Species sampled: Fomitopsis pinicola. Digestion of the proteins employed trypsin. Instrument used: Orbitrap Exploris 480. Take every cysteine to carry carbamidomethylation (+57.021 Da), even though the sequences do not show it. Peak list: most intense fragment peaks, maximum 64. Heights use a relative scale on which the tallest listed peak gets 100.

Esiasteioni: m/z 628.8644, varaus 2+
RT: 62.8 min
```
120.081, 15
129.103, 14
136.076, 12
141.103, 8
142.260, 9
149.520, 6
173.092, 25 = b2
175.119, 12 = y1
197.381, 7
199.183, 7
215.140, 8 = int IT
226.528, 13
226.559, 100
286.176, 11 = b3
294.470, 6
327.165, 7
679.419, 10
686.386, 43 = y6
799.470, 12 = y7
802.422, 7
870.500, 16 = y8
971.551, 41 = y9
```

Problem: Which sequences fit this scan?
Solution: TAITALPELTAR (prob. 99%)